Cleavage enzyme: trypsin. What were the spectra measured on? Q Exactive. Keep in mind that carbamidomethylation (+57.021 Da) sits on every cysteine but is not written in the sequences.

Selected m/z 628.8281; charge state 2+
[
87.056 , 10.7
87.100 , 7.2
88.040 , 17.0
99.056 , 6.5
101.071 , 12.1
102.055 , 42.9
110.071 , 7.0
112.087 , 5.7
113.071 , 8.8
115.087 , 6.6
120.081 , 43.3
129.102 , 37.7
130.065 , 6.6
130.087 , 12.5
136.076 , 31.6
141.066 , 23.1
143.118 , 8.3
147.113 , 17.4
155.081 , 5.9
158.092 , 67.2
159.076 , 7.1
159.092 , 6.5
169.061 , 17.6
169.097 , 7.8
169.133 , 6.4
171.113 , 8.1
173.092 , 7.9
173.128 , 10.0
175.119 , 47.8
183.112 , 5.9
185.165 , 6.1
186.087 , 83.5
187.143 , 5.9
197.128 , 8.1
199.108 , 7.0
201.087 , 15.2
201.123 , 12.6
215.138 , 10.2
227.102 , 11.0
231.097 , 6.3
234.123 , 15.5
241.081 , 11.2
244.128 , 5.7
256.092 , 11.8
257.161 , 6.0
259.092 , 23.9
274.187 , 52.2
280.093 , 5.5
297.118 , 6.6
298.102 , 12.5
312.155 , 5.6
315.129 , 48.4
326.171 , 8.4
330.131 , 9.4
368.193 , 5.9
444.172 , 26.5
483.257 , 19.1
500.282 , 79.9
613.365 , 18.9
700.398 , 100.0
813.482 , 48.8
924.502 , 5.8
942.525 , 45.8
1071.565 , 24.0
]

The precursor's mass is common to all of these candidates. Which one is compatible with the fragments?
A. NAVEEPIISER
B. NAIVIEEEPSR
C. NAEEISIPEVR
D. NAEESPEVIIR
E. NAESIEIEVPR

It is C, NAEEISIPEVR. b and y ions matched to peaks: 3 for A, 3 for B, 11 for C, 7 for D and 7 for E.

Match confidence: almost certain
Assignments:
a(1)	87.056
E immonium	102.055
R-NH3 immonium	112.087
a(2)	158.092
b(2)-NH3	169.061
internal-AE-CO	173.092
internal-IS-CO	173.128
y(1)	175.119
internal-IS-H2O	183.112
b(2)	186.087
internal-PE-CO	199.108
internal-AE	201.087
internal-IS	201.123
internal-PE	227.102
internal-EE-CO	231.097
internal-EE-H2O	241.081
y(2)-NH3	257.161
internal-EE	259.092
y(2)	274.187
b(3)-H2O	297.118
b(3)-NH3	298.102
b(3)	315.129
internal-PEV	326.171
internal-AEE	330.131
b(4)	444.172
y(4)-NH3	483.257
y(4)	500.282
y(5)	613.365
y(6)	700.398
y(7)	813.482
y(8)	942.525
y(9)	1071.565